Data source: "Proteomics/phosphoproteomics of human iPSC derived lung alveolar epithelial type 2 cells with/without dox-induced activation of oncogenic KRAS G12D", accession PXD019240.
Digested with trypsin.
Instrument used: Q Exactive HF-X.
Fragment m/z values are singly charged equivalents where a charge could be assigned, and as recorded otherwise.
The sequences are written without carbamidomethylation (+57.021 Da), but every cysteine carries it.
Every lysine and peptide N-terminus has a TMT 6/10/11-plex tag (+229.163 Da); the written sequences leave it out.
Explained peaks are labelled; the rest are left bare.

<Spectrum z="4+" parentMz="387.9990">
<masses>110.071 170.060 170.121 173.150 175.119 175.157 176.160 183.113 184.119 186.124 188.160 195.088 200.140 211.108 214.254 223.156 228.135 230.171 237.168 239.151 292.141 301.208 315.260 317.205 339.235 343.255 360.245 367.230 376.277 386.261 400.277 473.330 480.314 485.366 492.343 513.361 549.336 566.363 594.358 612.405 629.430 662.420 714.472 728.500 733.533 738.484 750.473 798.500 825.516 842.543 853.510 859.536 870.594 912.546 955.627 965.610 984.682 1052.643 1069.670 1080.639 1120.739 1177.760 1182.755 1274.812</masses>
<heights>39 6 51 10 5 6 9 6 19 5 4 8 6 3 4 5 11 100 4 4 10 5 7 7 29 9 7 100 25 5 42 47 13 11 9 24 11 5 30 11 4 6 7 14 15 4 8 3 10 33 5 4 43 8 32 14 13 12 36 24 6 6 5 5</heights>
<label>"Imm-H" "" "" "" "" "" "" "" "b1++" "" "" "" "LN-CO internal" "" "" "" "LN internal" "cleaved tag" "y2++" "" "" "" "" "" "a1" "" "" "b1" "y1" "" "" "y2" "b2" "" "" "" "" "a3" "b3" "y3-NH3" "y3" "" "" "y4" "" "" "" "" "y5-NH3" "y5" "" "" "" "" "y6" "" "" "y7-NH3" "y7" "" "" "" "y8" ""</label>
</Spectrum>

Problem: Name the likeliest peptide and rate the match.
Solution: HLNLNVRPK
Estimated confidence: 0.99

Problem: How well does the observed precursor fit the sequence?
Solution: Expected m/z 387.9989; deviation +0.2 ppm.

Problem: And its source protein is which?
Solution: Rab GTPase-activating protein 1 (RABGAP1, Q9Y3P9), residues 549 to 557.